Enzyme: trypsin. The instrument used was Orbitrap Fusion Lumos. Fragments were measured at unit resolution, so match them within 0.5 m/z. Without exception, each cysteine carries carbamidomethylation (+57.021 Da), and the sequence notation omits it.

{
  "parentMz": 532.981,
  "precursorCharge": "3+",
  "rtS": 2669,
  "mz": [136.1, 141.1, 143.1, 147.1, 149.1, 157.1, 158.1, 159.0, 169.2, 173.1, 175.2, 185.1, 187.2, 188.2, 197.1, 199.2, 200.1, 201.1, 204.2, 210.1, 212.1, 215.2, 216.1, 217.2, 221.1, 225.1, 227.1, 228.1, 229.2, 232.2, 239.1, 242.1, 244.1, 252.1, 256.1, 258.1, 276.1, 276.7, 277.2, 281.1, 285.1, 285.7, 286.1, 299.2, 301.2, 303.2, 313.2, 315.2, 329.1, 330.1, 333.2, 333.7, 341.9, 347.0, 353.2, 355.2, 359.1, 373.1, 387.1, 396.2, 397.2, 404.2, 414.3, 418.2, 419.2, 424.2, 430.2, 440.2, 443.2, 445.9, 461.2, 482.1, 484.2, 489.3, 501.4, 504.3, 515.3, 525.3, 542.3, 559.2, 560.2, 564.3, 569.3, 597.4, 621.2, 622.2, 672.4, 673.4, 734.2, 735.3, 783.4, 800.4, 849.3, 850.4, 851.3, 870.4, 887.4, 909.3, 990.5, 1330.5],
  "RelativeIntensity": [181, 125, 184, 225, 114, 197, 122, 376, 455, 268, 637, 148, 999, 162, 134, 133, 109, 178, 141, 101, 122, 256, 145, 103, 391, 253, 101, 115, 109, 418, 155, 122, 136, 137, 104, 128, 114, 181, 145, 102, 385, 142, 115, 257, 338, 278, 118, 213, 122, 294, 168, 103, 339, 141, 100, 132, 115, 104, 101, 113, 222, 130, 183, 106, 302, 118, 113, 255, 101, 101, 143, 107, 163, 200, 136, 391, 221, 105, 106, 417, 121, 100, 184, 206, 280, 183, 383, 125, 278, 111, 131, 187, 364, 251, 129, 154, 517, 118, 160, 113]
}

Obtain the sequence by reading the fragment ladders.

The precursor is at m/z 532.981, its charge is 3+, and its neutral mass is 1595.921 Da.

The y series is read from the C-terminus and starts from water plus a proton (19.018):
y1 175.2: +156.2 = R
y2 303.2: +128.0 = K/Q
y4 559.2: +256.0 = maybe K/Q + K/Q
y5 672.4: +113.2 = L/I
y6 800.4: +128.0 = K/Q
y7 887.4: +87.0 = S
Final y -> MH+: 709.5 = a gap, left open

Take a proton (1.007) as the start and read the b series from the N-terminus:
b2 285.1: +284.1 = a gap consistent with F + H, or H + M(+15.99), or K/Q + R
b4 484.2: +199.1 = a gap consistent with A + K/Q
b5 597.4: +113.2 = L/I

Across the two ladders, b 597.4 to the complement of y 887.4: 113.1 = L/I

These steps get as far as (284.1 Da)(199.1 Da)LLS(K/Q)L(256.0 Da)(K/Q)R, leaving the gaps open. L stands for leucine or isoleucine, which have the same mass.

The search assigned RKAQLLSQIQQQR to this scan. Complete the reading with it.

RK weighs 284.196, for the gap of 284.1.
AQ weighs 199.096, for the gap of 199.1.
QQ weighs 256.117, for the gap of 256.0.
The peptide's calculated mass is 1595.922 Da.

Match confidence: high, 99%
Matched peaks:
m/z 157.1: y1-H2O
m/z 175.2: y1
m/z 285.1: b2
m/z 299.2: b5^2+
m/z 303.2: y2
m/z 484.2: b4
m/z 542.3: y4-NH3
m/z 559.2: y4
m/z 560.2: y4 isotope
m/z 569.3: a5
m/z 597.4: b5
m/z 621.2: y10^2+
m/z 672.4: y5
m/z 673.4: y5 isotope
m/z 800.4: y6
m/z 887.4: y7